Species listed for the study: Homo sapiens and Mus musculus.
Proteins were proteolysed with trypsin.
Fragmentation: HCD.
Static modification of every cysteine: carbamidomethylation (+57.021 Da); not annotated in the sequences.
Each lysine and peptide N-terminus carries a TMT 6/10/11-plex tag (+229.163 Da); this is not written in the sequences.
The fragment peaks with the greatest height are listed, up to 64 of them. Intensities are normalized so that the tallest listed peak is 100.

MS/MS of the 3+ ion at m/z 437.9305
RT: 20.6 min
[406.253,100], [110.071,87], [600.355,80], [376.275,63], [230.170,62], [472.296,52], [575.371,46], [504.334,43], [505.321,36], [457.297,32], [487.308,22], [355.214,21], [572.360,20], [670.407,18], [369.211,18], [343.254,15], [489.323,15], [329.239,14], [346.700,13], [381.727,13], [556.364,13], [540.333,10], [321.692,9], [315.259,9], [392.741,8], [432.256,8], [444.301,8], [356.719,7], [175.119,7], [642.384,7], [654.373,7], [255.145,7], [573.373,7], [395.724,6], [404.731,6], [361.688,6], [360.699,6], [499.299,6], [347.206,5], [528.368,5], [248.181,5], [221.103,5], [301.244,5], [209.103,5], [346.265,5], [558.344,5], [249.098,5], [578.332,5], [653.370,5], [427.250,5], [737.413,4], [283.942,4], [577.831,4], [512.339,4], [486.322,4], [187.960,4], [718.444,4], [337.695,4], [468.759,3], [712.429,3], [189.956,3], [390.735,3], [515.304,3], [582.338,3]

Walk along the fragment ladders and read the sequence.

The precursor has m/z 437.9305 and charge 3+, which gives a neutral mass of 1310.770 Da.

Beginning at water plus a proton (19.018), read the y ions from the C-terminus:
y1 376.275: +357.257 = K(+229.16)
y2 504.334: +128.059 = Q
y3 575.371: +71.037 = A
y4 712.429: +137.058 = H
Gap from the last y ion to MH+: 599.35 = an unread stretch

In the b series, reading runs from the N-terminus and begins at a proton (1.007):
b1 343.254: +342.247 = L/I with the terminal +229.16
b2 472.296: +129.042 = E
b3 600.355: +128.059 = Q
b4 737.413: +137.058 = H
From the final b ion to the whole peptide (MH+ minus water): 556.35 = an unread stretch

The match is LEQHAQK (calculated mass 1310.771 Da). The ladders do not distinguish L from I.

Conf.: 0.99
Peak annotations: {"y(1)": 376.275, "y(2)": 504.334, "y(3)": 575.371, "y(4)": 712.429, "y(4) 2+": 356.719, "b(1)": 343.254, "b(2)": 472.296, "b(3)": 600.355, "b(4)": 737.413, "b(4) 2+": 369.211, "b(5) 2+": 404.731, "b(6) 2+": 468.759, "y(2)-H2O": 486.322, "y(2)-NH3": 487.308, "y(3)-NH3": 558.344, "b(4)-NH3 2+": 360.699, "b(5)-H2O 2+": 395.724, "a(1)": 315.259, "a(2)": 444.301, "a(3)": 572.360, "parent-NH3 3+": 432.256, "internal HA": 209.103, "Imm-H": 110.071, "tag ion": 230.170}